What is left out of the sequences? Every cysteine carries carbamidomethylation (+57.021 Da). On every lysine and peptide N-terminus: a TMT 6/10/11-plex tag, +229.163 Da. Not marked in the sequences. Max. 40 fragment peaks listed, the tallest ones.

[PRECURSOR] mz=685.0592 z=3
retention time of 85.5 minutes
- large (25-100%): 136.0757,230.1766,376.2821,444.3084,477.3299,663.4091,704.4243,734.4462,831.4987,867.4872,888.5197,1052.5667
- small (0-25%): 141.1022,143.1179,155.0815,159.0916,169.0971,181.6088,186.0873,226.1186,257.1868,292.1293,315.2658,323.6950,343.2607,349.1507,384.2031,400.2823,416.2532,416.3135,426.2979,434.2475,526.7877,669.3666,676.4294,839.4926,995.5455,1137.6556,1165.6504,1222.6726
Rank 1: LTPYYQGIGPAWTK (prob. 0.99)
Modifications: only the fixed ones; Molecular formula: C93[13C]8H151N19[15N]2O24; Precursor mass error: +5.2 ppm; Share of listed intensity explained: 90%; Backbone bonds with an ion: 12 of 13; From protein: Aerobic glycerol-3-phosphate dehydrogenase (glpD, P13035); Location: 369-382
Labelled peaks:
477.3299  y2
704.4243  b4
663.4091  y3
444.3084  b2
1052.5667  b7
376.2821  y1
136.0757  Imm-Y
888.5197  y6
831.4987  y5
867.4872  b5
734.4462  y4
159.0916  Imm-W
343.2607  b1
995.5455  b6
155.0815  internal GP
676.4294  a4
839.4926  a5
226.1186  internal GPA
141.1022  internal PA-CO
169.0971  internal PA
292.1293  internal YQ
1222.6726  b9
1165.6504  b8
416.2532  y5++
315.2658  a1
186.0873  internal QG
1137.6556  a8
323.6950  y3-NH3++
349.1507  internal YQG
426.2979  b2-H2O
416.3135  a2

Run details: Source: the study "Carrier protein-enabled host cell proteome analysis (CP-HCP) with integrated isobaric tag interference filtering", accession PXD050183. The sample was sourced from Escherichia coli. Recorded for this sample: strain: DH5-alpha; material: cell lysate digest; medium: LB broth. Digestion enzyme: trypsin. Instrument: Orbitrap Fusion, HCD.